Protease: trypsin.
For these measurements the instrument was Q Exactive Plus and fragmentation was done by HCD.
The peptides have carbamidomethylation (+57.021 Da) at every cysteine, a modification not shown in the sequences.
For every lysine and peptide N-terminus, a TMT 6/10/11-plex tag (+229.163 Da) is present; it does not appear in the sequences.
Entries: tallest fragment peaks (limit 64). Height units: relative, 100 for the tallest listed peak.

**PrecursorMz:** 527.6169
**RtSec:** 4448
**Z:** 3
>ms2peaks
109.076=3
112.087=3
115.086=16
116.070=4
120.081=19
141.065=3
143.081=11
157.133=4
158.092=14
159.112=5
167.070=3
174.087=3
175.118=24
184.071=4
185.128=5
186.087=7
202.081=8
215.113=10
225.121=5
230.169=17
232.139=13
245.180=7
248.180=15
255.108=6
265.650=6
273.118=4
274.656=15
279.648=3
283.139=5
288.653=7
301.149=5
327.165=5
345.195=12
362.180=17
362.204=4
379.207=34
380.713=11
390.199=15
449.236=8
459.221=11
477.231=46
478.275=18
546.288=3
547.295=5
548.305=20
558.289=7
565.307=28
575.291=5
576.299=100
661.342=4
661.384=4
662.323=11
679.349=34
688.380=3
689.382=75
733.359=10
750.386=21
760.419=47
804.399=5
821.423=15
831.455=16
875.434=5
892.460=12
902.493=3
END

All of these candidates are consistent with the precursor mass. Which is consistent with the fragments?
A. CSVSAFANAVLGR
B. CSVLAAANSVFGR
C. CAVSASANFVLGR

Which one? B, CSVLAAANSVFGR.

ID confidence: confident, 99%
Interpreted peaks: 112.087 -> imm. R-NH3, 115.086 -> internal AA-CO, 120.081 -> imm. F, 143.081 -> internal AA, 157.133 -> internal LA-CO, 158.092 -> y1-NH3, 174.087 -> internal NS-CO, 175.118 -> y1, 184.071 -> internal NS-H2O, 185.128 -> internal LA, 186.087 -> internal AN, 202.081 -> internal NS, 215.113 -> y2-NH3, 230.169 -> intact tag, 232.139 -> y2, 255.108 -> internal ANS-H2O, 273.118 -> internal ANS, 283.139 -> internal NSV-H2O, 301.149 -> internal NSV, 362.180 -> y3-NH3, 362.204 -> a1, 379.207 -> y3, 390.199 -> b1, 449.236 -> a2, 459.221 -> b2-H2O, 477.231 -> b2, 478.275 -> y4, 547.295 -> y5-H2O, 548.305 -> a3, 558.289 -> b3-H2O, 565.307 -> y5, 576.299 -> b3, 661.342 -> y6-H2O, 661.384 -> a4, 662.323 -> y6-NH3, 679.349 -> y6, 689.382 -> b4, 733.359 -> y7-NH3, 750.386 -> y7, 760.419 -> b5, 804.399 -> y8-NH3, 821.423 -> y8, 831.455 -> b6, 875.434 -> y9-NH3, 892.460 -> y9, 902.493 -> b7